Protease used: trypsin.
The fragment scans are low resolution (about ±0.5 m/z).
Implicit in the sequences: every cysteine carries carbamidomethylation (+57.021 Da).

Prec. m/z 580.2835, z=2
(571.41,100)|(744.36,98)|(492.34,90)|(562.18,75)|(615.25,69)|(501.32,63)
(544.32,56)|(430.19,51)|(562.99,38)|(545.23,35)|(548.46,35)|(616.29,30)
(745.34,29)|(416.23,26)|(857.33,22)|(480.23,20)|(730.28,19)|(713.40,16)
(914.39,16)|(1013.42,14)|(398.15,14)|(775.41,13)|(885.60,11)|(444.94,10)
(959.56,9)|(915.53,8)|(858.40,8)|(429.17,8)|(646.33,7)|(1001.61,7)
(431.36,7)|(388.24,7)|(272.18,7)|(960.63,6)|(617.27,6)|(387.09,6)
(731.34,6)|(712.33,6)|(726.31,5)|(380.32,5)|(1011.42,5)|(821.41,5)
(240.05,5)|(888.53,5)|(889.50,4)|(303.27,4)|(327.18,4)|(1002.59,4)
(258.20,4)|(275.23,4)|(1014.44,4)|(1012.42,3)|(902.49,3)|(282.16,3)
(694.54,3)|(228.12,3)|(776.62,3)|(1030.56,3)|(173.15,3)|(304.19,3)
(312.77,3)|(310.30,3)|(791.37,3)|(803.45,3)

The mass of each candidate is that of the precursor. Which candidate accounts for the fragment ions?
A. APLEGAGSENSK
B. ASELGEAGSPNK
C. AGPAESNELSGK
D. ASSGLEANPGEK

The answer is D, ASSGLEANPGEK.

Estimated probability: 0.99
Matched peaks: 228.12 b3-H2O; 258.20 y2-H2O; 388.24 a5; 398.15 b5-H2O; 416.23 b5; 429.17 y8²⁺; 430.19 y4; 431.36 y4+i; 501.32 y10²⁺; 544.32 y5; 571.41 precursor-H2O²⁺; 615.25 y6; 712.33 b8-H2O; 713.40 b8-NH3; 726.31 y7-H2O; 730.28 b8; 731.34 b8+i; 744.36 y7; 745.34 y7+i; 857.33 y8; 858.40 y8+i; 914.39 y9; 915.53 y9+i; 1013.42 b11; 1014.44 b11+i